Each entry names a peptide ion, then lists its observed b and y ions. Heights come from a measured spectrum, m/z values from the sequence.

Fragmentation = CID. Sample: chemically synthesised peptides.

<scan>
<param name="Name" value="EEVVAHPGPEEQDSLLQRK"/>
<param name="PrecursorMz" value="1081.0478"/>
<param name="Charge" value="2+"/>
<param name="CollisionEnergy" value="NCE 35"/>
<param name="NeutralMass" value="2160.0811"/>
<mz_values>303.214 358.161 431.272 457.229 458.730 523.251 528.266 544.357 623.325 651.802 657.441 665.325 700.362 709.315 744.473 748.889 762.378 809.373 817.418 819.400 859.500 902.471 916.452 987.558 1045.495 1116.601 1174.537 1245.643 1302.596 1342.696 1399.718 1417.623 1496.770 1504.655 1617.739 1633.829 1704.866 1730.823 1803.935 1858.882</mz_values>
<intensity_values>1 1 1 1 1 1 3 2 1 1 1 30 3 1 47 25 2 3 8 3 4 7 1 6 5 6 4 1 1 7 18 25 100 1 1 5 2 1 1 1</intensity_values>
<ion>"y(2)" "b(3)" "y(3)" "b(4)" "b(9)++" "b(10)++" "b(5)" "y(4)" "y(10)++" "b(12)++" "y(5)" "b(6)" "y(12)++" "b(13)++" "y(6)" "y(13)++" "b(7)" "b(15)++" "y(14)++" "b(8)" "y(7)" "y(16)++" "b(9)" "y(8)" "b(10)" "y(9)" "b(11)" "y(10)" "b(12)" "y(11)" "y(12)" "b(13)" "y(13)" "b(14)" "b(15)" "y(14)" "y(15)" "b(16)" "y(16)" "b(17)"</ion>
</scan>

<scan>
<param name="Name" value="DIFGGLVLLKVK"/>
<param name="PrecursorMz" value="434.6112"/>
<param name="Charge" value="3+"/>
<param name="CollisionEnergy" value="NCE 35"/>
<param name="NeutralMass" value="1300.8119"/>
<mz_values>147.113 229.118 244.184 246.181 350.260 374.276 376.187 406.802 435.313 463.823 487.360 490.230 528.826 537.358 578.360 600.444 603.314 699.513 702.382 812.597 928.550 1056.645 1073.708</mz_values>
<intensity_values>1 11 1 1 1 1 1 2 1 10 1 1 1 100 1 1 1 1 1 1 1 1 1</intensity_values>
<ion>"y(1)" "b(2)" "y(4)++" "y(2)" "y(6)++" "y(3)" "b(3)" "y(7)++" "y(8)++" "y(9)++" "y(4)" "b(5)" "b(10)++" "y(10)++" "b(11)++" "y(5)" "b(6)" "y(6)" "b(7)" "y(7)" "b(9)" "b(10)" "y(10)"</ion>
</scan>

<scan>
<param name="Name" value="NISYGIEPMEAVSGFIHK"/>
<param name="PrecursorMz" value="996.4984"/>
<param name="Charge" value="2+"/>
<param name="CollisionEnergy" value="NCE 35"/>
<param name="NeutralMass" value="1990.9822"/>
<mz_values>397.256 478.230 494.267 535.251 544.324 601.346 608.313 648.335 672.834 688.378 729.376 757.887 777.378 787.446 839.419 858.483 874.430 923.446 987.526 1005.471 1118.566 1134.514 1215.619 1304.619 1344.662 1457.746 1514.767 1595.741 1677.830 1708.825 1764.863</mz_values>
<intensity_values>5 1 3 4 3 5 2 6 1 19 2 6 13 4 17 8 10 5 55 1 3 4 100 7 51 10 22 1 3 2 7</intensity_values>
<ion>"y(3)" "b(4)" "y(9)++" "b(5)" "y(4)" "y(5)" "y(11)++" "b(6)" "y(12)++" "y(6)" "y(13)++" "y(14)++" "b(7)" "y(7)" "y(15)++" "y(8)" "b(8)" "b(17)++" "y(9)" "b(9)" "y(10)" "b(10)" "y(11)" "b(12)" "y(12)" "y(13)" "y(14)" "b(15)" "y(15)" "b(16)" "y(16)"</ion>
</scan>